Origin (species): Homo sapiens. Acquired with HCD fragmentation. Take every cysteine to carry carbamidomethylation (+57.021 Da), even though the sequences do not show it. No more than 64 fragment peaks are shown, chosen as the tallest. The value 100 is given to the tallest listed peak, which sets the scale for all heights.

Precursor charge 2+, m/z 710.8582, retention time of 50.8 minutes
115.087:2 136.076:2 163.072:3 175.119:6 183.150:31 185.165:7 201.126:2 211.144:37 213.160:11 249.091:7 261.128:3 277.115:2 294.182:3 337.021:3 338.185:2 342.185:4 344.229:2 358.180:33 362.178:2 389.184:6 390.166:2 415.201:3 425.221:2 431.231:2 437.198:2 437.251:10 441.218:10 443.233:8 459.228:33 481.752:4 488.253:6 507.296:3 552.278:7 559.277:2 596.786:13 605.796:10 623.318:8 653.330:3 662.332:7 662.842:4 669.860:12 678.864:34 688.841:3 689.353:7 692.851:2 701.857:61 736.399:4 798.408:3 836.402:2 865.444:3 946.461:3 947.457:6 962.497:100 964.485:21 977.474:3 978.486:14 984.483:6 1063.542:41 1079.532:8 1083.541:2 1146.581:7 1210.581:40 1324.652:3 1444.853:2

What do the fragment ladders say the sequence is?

The precursor's neutral mass is 1419.702 Da, given m/z 710.8582 and charge 2+.

Reading the y ions from the C-terminus, with water plus a proton (19.018) as the start:
y1 175.119: +156.101 = R
y2 338.185: +163.066 = Y
y3 437.251: +99.066 = V
y4 552.278: +115.027 = D
y5 623.318: +71.040 = A
y6 736.399: +113.081 = L/I
y7 865.444: +129.045 = E
y8 962.497: +97.053 = P
y9 1063.542: +101.045 = T
y10 1210.581: +147.039 = M(+15.99)
From the final y ion to the full peptide (MH+): 210.13 = a gap, perhaps L/I + P

b ions read from the N-terminal end; the starting point is a proton (1.007):
b2 211.144: +210.137 = a gap, perhaps L/I + P
b3 358.180: +147.036 = M(+15.99)
b4 459.228: +101.048 = T
b 798.408: +339.180 = a gap, not read here
b 1083.541: +285.133 = a gap, perhaps E + R, or V + W
Gap from the last b ion to MH+ - H2O: 319.16 = a gap, perhaps R + Y

From these steps alone: [210.137]M[Oxidation]TPELADVYR. L is written for L/I.

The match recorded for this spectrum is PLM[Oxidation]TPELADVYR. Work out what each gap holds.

Gap 210.137 -> PL (210.137)
Its calculated mass is 1419.707 Da, and the precursor gives 1419.702.

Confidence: fairly confident, 90%
Matched peaks: 962.497 is y8, 701.857 is parent-H2O²⁺, 1063.542 is y9, 1210.581 is y10, 211.144 is b2, 678.864 is parent-CH4SO²⁺, 459.228 is b4, 358.180 is b3, 183.150 is a2, 596.786 is y10-H2O²⁺, 605.796 is y10²⁺, 437.251 is y3, 441.218 is b4-H2O, 623.318 is y5, 1146.581 is y10-CH4SO, 552.278 is y4, 662.332 is y11²⁺, 249.091 is M[Oxidation]T internal, 175.119 is y1, 736.399 is y6, 481.752 is y8²⁺, 294.182 is b3-CH4SO, 653.330 is y11-H2O²⁺, 261.128 is LM[Oxidation] internal, 798.408 is b7, 865.444 is y7, 1083.541 is b10, 431.231 is a4, 136.076 is Imm-Y, 338.185 is y2